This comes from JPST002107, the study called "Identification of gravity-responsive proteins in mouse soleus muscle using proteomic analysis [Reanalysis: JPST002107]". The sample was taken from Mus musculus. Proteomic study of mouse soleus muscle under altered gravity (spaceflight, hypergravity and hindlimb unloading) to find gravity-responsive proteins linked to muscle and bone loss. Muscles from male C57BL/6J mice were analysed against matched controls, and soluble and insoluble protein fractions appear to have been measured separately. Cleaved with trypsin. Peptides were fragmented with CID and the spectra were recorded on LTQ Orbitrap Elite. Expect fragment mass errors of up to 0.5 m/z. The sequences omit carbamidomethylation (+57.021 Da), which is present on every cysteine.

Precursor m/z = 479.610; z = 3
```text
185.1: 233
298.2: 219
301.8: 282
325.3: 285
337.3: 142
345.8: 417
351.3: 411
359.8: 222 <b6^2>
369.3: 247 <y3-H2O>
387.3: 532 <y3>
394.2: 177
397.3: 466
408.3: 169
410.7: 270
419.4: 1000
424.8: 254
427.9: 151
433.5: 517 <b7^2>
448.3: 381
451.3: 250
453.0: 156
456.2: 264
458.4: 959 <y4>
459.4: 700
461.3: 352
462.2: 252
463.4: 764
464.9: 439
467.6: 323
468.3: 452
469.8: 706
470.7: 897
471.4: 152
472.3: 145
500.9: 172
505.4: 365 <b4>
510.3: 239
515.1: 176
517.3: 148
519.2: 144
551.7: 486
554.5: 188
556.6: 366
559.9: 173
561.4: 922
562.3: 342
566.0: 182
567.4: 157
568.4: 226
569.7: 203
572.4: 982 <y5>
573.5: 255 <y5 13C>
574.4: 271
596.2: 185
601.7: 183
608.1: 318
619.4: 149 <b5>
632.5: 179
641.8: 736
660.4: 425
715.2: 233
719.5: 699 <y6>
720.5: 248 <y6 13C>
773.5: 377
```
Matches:
1. RGYKNVFNALVR: 99%
Chemical formula: C65H105N21O16
Calculated monoisotopic mass: 1435.8048 Da
Explained intensity: 23%
Bonds covered: 6 of 11
From protein: Mitochondrial 2-oxoglutarate/malate carrier protein (Slc25a11, Q9CR62)
Location: 159-170
Protein's organism: Mus musculus
Observed mass: 1435.808 Da
Order not shown by the fragments: R1-K4, L10-R12